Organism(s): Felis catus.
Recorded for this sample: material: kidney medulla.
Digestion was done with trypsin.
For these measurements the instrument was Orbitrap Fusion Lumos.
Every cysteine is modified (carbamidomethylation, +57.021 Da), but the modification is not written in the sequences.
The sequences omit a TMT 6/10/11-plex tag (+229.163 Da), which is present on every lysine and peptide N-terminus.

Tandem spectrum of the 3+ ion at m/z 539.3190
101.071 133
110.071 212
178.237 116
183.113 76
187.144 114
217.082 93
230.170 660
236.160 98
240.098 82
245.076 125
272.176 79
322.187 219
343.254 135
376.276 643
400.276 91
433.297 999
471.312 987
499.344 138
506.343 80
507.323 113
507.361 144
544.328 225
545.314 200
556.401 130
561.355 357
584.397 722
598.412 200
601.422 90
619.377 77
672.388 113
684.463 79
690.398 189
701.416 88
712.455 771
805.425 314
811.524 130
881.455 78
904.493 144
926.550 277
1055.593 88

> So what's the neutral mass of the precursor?
Multiplying (m/z − 1.00728) by 3 gives a neutral mass of 1614.935 Da.

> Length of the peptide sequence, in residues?
It has 10 residues.

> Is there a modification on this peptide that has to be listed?
No, none.

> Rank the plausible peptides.
* LQIQVDEQGK (near certain)

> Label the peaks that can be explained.
m/z 376.276: y1
m/z 433.297: y2
m/z 561.355: y3
m/z 690.398: y4
m/z 805.425: y5
m/z 904.493: y6
m/z 343.254: b1
m/z 471.312: b2
m/z 584.397: b3
m/z 712.455: b4
m/z 811.524: b5
m/z 926.550: b6
m/z 1055.593: b7
m/z 544.328: y3-NH3
m/z 672.388: y4-H2O
m/z 556.401: a3
m/z 684.463: a4
m/z 217.082: internal-DE-CO
m/z 245.076: internal-DE
m/z 101.071: Q immonium
m/z 230.170: whole tag

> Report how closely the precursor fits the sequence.
The calculated m/z equals 539.3188; accordingly, the error equals +0.3 ppm.